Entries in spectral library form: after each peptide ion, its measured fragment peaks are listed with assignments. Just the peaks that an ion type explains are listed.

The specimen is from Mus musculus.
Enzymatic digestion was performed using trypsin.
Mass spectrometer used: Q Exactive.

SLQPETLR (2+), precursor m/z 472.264
70.0659	18	imm(P)
84.0449	22	imm(E-H2O)
86.0969	68	imm(L/I)
101.0712	89	imm(Q)
173.1281	87	a2
175.1187	13	y1
187.1438	18	int. TL-CO
201.1230	29	b2
215.1385	11	int. TL
288.2024	5	y2
308.1754	6	y5++
329.1815	6	b3
363.1998	34	y6-H2O++
389.2487	11	y3
518.2964	5	y4
598.3166	4	y5-NH3
615.3443	100	y5
726.3714	9	y6-NH3
743.4023	13	y6
Confidence in the match: high, 99%